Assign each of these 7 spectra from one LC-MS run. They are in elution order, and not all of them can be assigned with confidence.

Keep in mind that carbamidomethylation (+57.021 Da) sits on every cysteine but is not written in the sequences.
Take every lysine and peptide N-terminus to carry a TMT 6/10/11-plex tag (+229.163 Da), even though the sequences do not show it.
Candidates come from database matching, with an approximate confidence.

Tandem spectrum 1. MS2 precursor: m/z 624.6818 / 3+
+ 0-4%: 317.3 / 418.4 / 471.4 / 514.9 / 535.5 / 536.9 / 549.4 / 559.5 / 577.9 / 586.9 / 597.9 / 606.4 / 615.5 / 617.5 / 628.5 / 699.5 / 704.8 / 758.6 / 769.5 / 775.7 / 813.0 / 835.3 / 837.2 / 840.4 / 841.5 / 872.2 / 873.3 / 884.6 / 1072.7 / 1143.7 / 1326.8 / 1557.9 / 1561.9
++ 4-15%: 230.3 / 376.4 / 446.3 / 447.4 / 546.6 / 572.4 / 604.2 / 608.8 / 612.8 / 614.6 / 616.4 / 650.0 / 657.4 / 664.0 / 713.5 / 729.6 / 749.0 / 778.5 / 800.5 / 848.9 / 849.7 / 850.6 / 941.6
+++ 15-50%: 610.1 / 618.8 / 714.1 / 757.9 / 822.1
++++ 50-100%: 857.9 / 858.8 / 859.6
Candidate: no reliable match
Observed mass: 1871.024 Da

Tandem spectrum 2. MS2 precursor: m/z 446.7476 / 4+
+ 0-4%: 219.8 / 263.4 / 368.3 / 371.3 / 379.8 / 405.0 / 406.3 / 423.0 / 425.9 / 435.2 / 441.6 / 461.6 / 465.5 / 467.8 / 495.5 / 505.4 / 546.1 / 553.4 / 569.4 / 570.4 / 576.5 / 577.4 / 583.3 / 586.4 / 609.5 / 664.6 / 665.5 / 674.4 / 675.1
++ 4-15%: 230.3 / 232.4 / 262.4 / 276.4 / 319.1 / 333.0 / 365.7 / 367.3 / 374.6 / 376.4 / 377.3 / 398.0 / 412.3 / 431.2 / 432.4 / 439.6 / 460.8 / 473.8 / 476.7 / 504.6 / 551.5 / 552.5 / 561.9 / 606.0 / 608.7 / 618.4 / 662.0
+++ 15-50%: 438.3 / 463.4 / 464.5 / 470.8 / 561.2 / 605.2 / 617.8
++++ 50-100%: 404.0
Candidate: HALIIYDDLSK, carrying a calcium ion in place of two protons (+37.947 Da) at an undetermined site, 90%
Observed mass: 1782.961 Da
Ions assigned:
* 376.4 = y(1)
* 463.4 = y(2)
* 576.5 = y(3)
* 504.6 = y(6)(2+)
* 561.2 = y(7)(2+)
* 617.8 = y(8)(2+)
* 367.3 = b(1)
* 438.3 = b(2)
* 551.5 = b(3)
* 276.4 = b(3)(2+)
* 664.6 = b(4)
* 470.8 = b(6)(2+)
* 605.2 = b(8)(2+)

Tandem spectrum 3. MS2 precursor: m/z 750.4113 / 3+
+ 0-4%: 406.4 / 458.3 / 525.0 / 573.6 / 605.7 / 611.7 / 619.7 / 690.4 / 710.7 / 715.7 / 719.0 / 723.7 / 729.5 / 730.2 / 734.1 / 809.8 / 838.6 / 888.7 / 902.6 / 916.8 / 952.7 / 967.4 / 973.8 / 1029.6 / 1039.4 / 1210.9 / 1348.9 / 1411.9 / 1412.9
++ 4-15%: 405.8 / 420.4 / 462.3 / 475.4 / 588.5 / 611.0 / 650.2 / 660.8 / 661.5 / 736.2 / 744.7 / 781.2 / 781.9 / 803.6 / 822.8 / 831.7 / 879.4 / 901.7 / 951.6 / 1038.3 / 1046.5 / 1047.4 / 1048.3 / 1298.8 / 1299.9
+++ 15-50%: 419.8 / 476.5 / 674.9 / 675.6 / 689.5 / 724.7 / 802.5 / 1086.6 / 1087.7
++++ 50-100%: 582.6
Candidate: not identified
Observed mass: 2248.212 Da

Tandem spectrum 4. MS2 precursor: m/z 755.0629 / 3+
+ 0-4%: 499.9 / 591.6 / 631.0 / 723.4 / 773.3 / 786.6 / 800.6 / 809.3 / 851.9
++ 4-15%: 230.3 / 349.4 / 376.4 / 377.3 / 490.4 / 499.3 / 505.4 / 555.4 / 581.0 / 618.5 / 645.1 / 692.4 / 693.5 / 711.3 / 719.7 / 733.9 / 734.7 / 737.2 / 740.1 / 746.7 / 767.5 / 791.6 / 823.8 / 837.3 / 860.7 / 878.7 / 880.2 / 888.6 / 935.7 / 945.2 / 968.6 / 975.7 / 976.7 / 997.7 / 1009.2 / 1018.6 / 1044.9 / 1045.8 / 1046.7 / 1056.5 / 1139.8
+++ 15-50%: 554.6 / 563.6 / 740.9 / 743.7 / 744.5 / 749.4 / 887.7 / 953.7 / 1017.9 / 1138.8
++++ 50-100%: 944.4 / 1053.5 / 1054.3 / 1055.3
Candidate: unassigned
Observed mass: 2262.167 Da

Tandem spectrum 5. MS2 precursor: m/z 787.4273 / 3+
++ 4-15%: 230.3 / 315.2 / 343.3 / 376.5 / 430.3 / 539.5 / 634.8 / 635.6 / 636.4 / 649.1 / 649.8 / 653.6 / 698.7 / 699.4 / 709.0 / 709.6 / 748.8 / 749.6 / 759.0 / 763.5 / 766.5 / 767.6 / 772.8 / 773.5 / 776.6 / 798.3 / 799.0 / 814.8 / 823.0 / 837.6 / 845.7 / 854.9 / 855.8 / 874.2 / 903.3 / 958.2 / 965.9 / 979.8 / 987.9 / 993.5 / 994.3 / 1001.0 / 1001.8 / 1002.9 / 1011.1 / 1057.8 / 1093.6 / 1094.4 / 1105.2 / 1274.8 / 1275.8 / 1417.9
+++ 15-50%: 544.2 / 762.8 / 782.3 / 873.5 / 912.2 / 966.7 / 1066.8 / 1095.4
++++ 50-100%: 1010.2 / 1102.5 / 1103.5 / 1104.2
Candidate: unknown
Observed mass: 2359.260 Da

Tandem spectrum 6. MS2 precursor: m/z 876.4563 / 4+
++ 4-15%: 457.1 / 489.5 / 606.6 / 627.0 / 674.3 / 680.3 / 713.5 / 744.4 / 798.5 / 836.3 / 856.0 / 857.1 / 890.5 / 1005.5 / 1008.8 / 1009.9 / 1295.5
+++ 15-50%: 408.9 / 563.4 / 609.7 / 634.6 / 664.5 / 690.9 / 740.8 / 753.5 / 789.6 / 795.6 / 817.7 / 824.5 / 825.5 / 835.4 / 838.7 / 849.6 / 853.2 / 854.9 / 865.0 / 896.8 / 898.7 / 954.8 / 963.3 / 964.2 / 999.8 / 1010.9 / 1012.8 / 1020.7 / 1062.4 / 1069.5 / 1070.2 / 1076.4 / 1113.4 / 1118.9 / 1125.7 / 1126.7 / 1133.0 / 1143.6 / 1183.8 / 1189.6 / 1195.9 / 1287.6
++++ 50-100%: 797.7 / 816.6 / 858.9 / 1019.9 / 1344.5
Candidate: NADLHSGTELIVDNSMAPASDLALPLETK plus a sodium ion in place of a proton (+21.982 Da), site not determined, 40%
Observed mass: 3501.796 Da
Ions assigned:
* 816.6 = y(5)
* 408.9 = y(5)(2+)
* 753.5 = y(12)(2+)
* 1012.8 = y(17)(2+)
* 1062.4 = y(18)(2+)
* 1118.9 = y(19)(2+)
* 634.6 = b(10)(2+)
* 690.9 = b(11)(2+)
* 898.7 = b(15)(2+)
* 999.8 = b(17)(2+)
* 1195.9 = b(21)(2+)
* 1287.6 = b(23)(2+)
* 1344.5 = b(24)(2+)
* 854.9 = b(14)(2+) or y(14)(2+)
* 817.7 = y(5) isotope

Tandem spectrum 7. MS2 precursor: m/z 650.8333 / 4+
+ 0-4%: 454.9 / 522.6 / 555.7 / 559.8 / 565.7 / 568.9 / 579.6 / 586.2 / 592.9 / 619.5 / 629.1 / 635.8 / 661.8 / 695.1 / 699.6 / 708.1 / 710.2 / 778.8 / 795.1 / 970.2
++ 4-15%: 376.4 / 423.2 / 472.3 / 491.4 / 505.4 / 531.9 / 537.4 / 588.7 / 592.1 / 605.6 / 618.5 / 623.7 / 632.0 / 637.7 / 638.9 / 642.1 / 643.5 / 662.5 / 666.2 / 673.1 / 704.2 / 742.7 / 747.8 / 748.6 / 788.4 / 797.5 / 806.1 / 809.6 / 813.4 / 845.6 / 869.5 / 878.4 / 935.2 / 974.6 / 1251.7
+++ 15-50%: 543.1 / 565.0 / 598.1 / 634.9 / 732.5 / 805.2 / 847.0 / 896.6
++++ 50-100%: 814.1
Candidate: GMSLNLEPDNVGVVVFGNDK plus a calcium ion in place of two protons (+37.947 Da), site not determined, 90%
Observed mass: 2599.304 Da
Ions assigned:
* 376.4 = y(1)
* 491.4 = y(2)
* 605.6 = y(3)
* 662.5 = y(4)
* 809.6 = y(5)
* 454.9 = y(6)(2+)
* 632.0 = y(10)(2+)
* 814.1 = y(13)(2+)
* 878.4 = y(14)(2+)
* 935.2 = y(15)(2+)
* 505.4 = b(3)
* 618.5 = b(4)
* 732.5 = b(5)
* 845.6 = b(6)
* 974.6 = b(7)
* 747.8 = b(12)(2+)
* 797.5 = b(13)(2+)
* 847.0 = b(14)(2+)
* 896.6 = b(15)(2+)
* 970.2 = b(16)(2+)
* 805.2 = y(13)-H2O(2+)
* 869.5 = y(14)-H2O(2+)
* 788.4 = b(13)-H2O(2+)
* 619.5 = b(4) isotope

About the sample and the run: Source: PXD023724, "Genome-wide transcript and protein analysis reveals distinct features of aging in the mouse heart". Source species: Mus musculus. Sample conditions: strain: Diversity Outbred; material: heart; mixed in run: 10 mice of ages 6, 12 and 18 months, both sexes. Enzyme: trypsin. These are CID spectra acquired on Orbitrap Fusion. Low-resolution MS/MS; allow 0.5 m/z on fragment masses.